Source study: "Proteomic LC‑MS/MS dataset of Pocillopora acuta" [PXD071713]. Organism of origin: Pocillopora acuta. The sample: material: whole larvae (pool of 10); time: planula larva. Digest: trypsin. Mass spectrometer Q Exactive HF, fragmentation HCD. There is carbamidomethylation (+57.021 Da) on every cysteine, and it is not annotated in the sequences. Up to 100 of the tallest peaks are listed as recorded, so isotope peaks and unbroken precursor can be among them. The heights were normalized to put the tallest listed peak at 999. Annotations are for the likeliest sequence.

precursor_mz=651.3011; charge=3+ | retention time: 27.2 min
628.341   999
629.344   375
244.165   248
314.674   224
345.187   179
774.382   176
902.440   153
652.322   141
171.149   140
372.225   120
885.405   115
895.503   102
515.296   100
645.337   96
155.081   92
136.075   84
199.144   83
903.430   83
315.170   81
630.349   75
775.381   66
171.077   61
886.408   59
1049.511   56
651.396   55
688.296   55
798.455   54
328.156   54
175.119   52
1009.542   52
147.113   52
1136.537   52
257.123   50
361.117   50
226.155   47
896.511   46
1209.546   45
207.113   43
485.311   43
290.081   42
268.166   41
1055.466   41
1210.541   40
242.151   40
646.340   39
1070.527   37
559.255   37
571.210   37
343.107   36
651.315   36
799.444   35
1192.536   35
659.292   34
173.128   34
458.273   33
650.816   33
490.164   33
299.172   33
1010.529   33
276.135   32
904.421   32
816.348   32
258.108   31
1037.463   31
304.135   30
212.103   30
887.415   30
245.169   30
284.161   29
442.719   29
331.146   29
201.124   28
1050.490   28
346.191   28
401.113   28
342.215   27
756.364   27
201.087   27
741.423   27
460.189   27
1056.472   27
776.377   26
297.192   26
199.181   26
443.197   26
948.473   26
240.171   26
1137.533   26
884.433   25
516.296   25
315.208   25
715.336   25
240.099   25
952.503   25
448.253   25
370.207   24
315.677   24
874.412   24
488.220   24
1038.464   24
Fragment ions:
244.165	y2
774.382	y7
902.440	y8
171.149	a2
372.225	y4
885.405	y8-NH3
645.337	y6
199.144	b2
775.381	y7 M+1
886.408	y8-NH3 M+1
1049.511	y9
688.296	b6
147.113	y1
1136.537	y10
361.117	int. ECA
226.155	y2-H2O
485.311	y5
242.151	int. IGA
646.340	y6 M+1
559.255	b5
343.107	int. ECA-H2O
490.164	int. ECAE
816.348	b7
887.415	y8-NH3 M+2
245.169	y2 M+1
442.719	y8-H2O²⁺
331.146	int. CIG
756.364	y7-H2O
460.189	int. VECA
297.192	y3-H2O
1137.533	y10 M+1
884.433	y8-H2O
488.220	b4
Proposed peptide: VVECAEQSFQECIGAPK [99%]
PTMs: only the fixed ones
Formula: C82H130N22O29S2
Monoisotopic mass: 1950.8815 Da
Intensity explained: 32%
Bond coverage: 13 of 16
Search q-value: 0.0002
Precursor neutral mass: 1950.881 Da